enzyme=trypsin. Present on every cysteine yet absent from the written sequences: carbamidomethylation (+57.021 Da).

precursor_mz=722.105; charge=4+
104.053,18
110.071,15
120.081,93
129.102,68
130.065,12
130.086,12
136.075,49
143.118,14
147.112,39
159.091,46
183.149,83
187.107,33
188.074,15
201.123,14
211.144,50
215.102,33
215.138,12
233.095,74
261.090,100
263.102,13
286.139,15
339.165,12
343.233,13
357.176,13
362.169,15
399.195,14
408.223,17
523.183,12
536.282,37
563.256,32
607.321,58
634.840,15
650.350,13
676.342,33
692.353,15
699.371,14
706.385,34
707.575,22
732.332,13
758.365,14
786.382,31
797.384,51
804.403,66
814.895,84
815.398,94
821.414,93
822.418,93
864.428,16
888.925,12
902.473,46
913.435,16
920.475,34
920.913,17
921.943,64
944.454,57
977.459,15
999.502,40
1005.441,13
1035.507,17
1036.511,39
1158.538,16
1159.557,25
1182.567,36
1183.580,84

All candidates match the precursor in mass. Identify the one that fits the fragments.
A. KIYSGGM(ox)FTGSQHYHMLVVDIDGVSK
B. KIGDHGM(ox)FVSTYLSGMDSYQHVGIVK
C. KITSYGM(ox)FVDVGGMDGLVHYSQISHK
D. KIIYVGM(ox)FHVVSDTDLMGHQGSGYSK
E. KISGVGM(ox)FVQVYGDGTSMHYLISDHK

Pick C, KITSYGM(ox)FVDVGGMDGLVHYSQISHK. Matched b and y ions: 1 for A, 1 for B, 15 for C, 2 for D and 2 for E.

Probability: 99%
Interpreted peaks:
815.398	y15^2 M+1
120.081	imm(F)
814.895	y15^2
129.102	y1-H2O
921.943	y17^2
944.454	b8
797.384	b7
136.075	imm(Y)
999.502	y8
147.112	y1
786.382	y14^2
104.053	imm(M)
864.428	y16^2
913.435	y17-NH3^2
1158.538	b10
110.071	imm(H)
362.169	FVD internal
286.139	DGL internal
634.840	y11^2
692.353	y12^2
699.371	y6
399.195	b7^2
343.233	b3
650.350	b6
130.086	y1-NH3